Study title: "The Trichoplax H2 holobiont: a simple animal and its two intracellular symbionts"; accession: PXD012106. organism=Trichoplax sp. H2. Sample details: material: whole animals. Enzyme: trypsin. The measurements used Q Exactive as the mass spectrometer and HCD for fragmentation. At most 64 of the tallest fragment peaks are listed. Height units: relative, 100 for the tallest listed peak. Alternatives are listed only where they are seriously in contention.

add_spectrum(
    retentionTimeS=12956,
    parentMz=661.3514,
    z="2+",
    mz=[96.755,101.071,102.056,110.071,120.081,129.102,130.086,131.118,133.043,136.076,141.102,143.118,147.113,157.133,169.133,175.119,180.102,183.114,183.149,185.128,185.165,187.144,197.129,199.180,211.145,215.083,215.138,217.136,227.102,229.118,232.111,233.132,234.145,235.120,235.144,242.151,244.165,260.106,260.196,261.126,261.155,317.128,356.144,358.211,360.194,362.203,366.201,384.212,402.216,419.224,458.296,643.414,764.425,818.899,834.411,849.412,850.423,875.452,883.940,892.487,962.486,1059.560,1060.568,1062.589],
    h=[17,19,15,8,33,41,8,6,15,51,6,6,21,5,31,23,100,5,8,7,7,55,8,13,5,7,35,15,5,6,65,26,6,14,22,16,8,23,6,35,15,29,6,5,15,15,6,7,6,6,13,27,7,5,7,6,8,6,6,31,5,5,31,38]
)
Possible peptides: {"C[Carbamidomethyl]VGIQYIEAIR": "high"}
Mods: carbamidomethylation on C1
Formula: C58H96N16O17S
Error: +1.7 ppm
From protein: N-acyl-aliphatic-L-amino acid amidohydrolase (TRIADDRAFT_50344, B3RWV3)
Neutral mass: 1320.688 Da
Order not shown by the fragments: C1-V2, Y6-I7, E8-I10
Fragment annotation:
a2: 232.111
Y immonium: 136.076
y9: 1062.589
y7: 892.487
b3: 317.128
b2: 260.106
y1: 175.119
Q immonium: 101.071
E immonium: 102.056
a1: 133.043
y6: 764.425
b7: 834.411
y7-NH3: 875.452